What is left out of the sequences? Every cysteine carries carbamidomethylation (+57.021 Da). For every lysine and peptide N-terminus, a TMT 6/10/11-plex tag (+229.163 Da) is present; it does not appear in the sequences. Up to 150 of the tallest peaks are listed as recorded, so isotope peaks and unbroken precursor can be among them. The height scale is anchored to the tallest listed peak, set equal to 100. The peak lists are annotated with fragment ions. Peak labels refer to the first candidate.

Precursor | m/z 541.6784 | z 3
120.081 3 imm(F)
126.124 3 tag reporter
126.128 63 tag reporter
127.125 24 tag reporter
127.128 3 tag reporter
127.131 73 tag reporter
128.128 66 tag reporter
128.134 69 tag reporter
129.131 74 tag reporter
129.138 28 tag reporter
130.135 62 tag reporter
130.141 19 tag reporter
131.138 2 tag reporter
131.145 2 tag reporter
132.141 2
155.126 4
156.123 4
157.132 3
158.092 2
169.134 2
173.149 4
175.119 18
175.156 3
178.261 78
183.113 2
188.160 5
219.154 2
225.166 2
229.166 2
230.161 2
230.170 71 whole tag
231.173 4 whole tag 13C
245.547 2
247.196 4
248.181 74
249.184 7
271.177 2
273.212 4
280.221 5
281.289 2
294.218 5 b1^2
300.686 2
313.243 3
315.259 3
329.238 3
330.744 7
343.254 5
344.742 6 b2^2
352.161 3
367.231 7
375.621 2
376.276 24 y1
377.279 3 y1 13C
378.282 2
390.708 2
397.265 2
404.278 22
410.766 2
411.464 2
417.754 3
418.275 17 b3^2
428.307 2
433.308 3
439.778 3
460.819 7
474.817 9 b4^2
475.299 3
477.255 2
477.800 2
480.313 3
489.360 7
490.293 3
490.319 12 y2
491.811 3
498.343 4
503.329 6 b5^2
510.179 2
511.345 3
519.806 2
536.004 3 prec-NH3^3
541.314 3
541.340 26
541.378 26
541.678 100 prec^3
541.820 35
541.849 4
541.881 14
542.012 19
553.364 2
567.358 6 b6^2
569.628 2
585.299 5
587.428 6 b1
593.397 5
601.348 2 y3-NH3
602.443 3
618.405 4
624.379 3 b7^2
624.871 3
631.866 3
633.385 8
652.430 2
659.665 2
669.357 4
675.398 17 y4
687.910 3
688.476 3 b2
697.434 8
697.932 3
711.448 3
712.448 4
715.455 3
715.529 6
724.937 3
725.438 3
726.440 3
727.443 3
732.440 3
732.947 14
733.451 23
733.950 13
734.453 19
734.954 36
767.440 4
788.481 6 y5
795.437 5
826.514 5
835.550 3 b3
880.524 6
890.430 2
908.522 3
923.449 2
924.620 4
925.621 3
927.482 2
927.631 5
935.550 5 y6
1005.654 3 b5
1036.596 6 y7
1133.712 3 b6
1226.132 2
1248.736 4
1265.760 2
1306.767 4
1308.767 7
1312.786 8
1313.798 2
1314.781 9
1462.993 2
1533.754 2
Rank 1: KTFLGQNK
ID confidence: confident
Modified residues: only the fixed ones
Calculated mass: 1622.0124 Da
Precursor error: +0.6 ppm
Bonds covered: 7 of 7
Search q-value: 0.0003
Neutral mass: 1622.013 Da
Order taken from the database: none

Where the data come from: The biological material was derived from Cricetulus griseus. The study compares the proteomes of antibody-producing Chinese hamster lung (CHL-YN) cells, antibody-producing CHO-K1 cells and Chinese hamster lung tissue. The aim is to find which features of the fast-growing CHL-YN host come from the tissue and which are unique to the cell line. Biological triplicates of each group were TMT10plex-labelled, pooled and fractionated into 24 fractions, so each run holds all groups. Proteins were cut into peptides with trypsin. Instrument: Orbitrap Fusion Lumos; fragmentation: HCD.